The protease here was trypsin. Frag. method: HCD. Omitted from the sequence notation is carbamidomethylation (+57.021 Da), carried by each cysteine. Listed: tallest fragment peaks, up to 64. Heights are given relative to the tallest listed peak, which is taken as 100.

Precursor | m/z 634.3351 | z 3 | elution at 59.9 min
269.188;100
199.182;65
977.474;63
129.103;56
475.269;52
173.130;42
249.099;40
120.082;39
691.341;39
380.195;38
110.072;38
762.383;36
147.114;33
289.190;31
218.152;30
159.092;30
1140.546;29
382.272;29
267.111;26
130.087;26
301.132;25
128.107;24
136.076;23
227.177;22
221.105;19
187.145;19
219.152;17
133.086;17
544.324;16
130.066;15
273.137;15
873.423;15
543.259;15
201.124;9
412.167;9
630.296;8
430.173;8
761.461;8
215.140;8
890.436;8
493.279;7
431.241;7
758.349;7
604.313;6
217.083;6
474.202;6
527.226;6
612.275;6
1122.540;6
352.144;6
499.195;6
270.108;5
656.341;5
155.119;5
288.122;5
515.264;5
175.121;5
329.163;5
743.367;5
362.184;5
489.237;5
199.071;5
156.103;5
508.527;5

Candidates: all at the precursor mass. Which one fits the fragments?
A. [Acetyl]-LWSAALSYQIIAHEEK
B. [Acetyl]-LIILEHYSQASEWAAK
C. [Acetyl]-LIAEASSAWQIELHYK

[Acetyl]-LIILEHYSQASEWAAK, choice B. A count of matched b and y ions gives 2 for A, 15 for B and 3 for C.

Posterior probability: 0.99
Labelled peaks: 110.072: H immonium, 128.107: a1, 129.103: y1-H2O, 130.087: y1-NH3, 136.076: Y immonium, 147.114: y1, 156.103: b1, 159.092: W immonium, 199.071: internal SE-H2O, 199.182: internal II-CO, 201.124: y2-NH3, 217.083: internal SE, 218.152: y2, 227.177: internal II, 249.099: internal EH-H2O, 267.111: internal EH, 269.188: b2, 270.108: internal ASE-H2O, 273.137: internal HY-CO, 288.122: internal ASE, 289.190: y3, 301.132: internal HY, 329.163: internal WAA, 362.184: internal LEH-H2O, 380.195: internal LEH, 382.272: b3, 412.167: internal EHY-H2O, 430.173: internal EHY, 474.202: internal ASEW, 475.269: y4, 489.237: y9++, 493.279: internal ILEH, 543.259: internal LEHY, 604.313: y5, 630.296: y11-H2O++, 691.341: y6, 761.461: b6, 762.383: y7, 873.423: y8-NH3, 890.436: y8, 977.474: y9, 1140.546: y10